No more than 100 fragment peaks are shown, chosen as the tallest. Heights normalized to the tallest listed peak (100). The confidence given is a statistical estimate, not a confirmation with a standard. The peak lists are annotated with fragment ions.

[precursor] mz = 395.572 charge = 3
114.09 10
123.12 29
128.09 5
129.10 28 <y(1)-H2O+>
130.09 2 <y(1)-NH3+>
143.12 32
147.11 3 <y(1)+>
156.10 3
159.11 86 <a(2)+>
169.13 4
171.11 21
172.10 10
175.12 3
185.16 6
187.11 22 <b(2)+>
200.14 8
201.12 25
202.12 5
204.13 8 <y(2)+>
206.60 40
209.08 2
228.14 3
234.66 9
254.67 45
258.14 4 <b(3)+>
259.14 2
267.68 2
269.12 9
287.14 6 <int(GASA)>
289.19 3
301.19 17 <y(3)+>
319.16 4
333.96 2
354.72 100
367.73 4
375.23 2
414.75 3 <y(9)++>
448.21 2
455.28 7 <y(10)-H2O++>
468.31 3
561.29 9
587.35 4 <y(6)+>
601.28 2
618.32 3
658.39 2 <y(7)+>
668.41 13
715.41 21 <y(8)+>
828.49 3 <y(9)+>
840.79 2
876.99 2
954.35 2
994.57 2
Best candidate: SVAVIGASAKPGK - almost certain
Molecular formula: C52H93N15O16; Explained intensity: 34%; Backbone bonds with an ion: 9 of 12; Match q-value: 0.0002; Source protein: Acetate--CoA ligase [ADP-forming] I subunit alpha (acdAI, E7FI45); Protein positions: 11-23; Species: Pyrococcus furiosus

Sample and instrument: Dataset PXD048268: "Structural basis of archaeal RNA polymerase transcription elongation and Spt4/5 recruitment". Derived from Pyrococcus furiosus. Recorded for this sample: strain: HisOnly; material: His-tag affinity eluate from cell lysate; genotype: plasmid expressing 6xHis-tag only; treatment: pulldown bait: His-tag only (control); time: 12 hours growth; medium: half-strength SME with yeast extract, peptone, pyruvate; setting: 95 °C, anaerobic. The proteins had been digested by trypsin. Source instrument: Q Exactive HF.